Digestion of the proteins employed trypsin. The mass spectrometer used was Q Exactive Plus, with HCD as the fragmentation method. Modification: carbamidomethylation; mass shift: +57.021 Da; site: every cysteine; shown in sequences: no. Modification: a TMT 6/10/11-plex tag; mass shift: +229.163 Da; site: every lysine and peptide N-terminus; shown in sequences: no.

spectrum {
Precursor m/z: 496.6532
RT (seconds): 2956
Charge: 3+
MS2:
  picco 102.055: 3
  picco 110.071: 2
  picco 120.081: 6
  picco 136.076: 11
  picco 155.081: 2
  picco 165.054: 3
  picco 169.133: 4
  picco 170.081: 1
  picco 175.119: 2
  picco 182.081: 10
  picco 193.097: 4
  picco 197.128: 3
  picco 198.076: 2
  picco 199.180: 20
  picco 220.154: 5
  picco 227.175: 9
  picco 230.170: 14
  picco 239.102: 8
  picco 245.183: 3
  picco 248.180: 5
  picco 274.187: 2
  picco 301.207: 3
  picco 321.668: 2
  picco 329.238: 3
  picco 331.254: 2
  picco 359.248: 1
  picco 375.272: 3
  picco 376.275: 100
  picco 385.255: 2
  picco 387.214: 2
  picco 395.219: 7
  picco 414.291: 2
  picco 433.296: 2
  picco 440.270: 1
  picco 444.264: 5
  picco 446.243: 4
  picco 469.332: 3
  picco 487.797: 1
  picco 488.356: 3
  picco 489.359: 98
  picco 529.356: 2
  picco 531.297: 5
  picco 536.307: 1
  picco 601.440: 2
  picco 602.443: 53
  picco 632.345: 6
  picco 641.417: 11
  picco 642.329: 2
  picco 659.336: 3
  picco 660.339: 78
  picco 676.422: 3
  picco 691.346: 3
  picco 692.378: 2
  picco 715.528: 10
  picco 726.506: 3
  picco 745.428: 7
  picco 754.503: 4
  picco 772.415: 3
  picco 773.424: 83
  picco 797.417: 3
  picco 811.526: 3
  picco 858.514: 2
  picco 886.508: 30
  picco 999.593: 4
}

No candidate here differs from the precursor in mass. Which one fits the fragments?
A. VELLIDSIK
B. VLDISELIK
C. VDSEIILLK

Chosen: C (VDSEIILLK).

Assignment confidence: 0.99
Assigned peaks: {"y1": 376.275, "y2": 489.359, "y2++": 245.183, "y3": 602.443, "y4": 715.528, "b1": 329.238, "b2": 444.264, "b3": 531.297, "b4": 660.339, "b5": 773.424, "b6": 886.508, "b7": 999.593, "y1-NH3": 359.248, "b4-H2O": 642.329, "a4": 632.345, "a5": 745.428, "a6": 858.514, "int II-CO": 199.180, "int II": 227.175, "E immonium": 102.055, "whole tag": 230.170}